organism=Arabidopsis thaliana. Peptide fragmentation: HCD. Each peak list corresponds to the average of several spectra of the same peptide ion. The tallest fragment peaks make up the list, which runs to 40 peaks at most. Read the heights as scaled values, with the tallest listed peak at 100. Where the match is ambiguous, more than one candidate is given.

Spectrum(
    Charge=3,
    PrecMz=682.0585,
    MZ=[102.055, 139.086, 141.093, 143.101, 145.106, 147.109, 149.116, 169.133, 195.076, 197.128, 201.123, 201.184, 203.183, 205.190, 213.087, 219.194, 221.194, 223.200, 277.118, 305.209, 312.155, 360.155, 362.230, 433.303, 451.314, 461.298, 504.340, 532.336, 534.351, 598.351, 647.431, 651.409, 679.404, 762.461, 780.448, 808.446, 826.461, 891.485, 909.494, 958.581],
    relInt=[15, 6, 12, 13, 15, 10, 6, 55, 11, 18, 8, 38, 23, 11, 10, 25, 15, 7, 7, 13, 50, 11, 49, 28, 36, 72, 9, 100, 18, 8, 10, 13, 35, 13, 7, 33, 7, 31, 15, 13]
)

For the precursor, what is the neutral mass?
Take the m/z, subtract 1.00728, multiply what remains by 3, and you get 2043.154 Da.

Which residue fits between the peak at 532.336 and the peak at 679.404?
The interval measures 147.068 and matches phenylalanine (F), residue mass 147.068.

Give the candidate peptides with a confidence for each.
(itraq8)-GVAFETIPVDLM(ox)K(itraq8) (firm, 99%)

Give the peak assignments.
102.055 [E immonium]; 169.133 [internal PV-CO]; 197.128 [internal PV]; 277.118 [internal FE]; 305.209 [whole tag]; 312.155 [internal PVD]; 362.230 [b_1]; 433.303 [a_2]; 451.314 [y_1]; 461.298 [b_2]; 504.340 [a_3]; 532.336 [b_3]; 534.351 [y_2-CH4SO]; 598.351 [y_2]; 647.431 [y_3-CH4SO]; 651.409 [a_4]; 679.404 [b_4]; 762.461 [y_4-CH4SO]; 780.448 [a_5]; 808.446 [b_5]; 826.461 [y_4]; 891.485 [b_6-H2O]; 909.494 [b_6]; 958.581 [y_6-CH4SO]

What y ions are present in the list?
y1, y2 and y4.

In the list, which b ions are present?
b1, b2, b3, b4, b5 and b6.

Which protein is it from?
Glutathione S-transferase F9 (GSTF9, O80852), residues 24 to 36.

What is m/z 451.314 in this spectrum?
m/z 451.314 = y_1; the last residue (K), charge 1+.